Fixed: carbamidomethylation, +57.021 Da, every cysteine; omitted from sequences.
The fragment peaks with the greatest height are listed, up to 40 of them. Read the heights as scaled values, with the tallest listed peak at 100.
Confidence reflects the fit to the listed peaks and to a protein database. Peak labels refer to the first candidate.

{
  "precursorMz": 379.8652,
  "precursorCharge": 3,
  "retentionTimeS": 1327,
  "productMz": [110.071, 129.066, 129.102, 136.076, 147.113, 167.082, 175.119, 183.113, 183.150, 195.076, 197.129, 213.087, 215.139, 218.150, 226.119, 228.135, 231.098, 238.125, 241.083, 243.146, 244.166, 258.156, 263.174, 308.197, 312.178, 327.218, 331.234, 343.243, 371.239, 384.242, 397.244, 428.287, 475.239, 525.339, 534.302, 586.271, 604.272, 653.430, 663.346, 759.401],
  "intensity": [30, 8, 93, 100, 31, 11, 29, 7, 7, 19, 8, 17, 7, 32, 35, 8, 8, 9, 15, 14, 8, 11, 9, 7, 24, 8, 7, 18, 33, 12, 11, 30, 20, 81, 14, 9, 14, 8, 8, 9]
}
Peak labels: y1 +R (175.12), y2 +H (312.18), y3 +Y (475.24), y3 2+ (238.13), b2 +RT (258.16), b3 +I (371.24), b4 +Y (534.30), b5 +E (663.35), y4-H2O (586.27), a3 (343.24), immonium H (110.07), immonium Y (136.08)
Sequence: RTIYEYHR
Certainty: almost certain
Elemental formula: C51H76N16O14
Calculated mass: 1136.5727 Da
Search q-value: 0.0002
Residues whose order the peaks leave open: R1-T2

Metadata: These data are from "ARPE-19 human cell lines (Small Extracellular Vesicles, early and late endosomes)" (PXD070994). Biological source: Homo sapiens. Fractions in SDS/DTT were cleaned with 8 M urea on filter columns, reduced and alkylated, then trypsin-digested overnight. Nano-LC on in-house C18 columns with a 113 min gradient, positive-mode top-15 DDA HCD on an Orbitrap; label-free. The sample: strain: ARPE-19; material: late endosomes; genotype: wild type. Protease: trypsin. The instrument in this experiment was Q Exactive HF.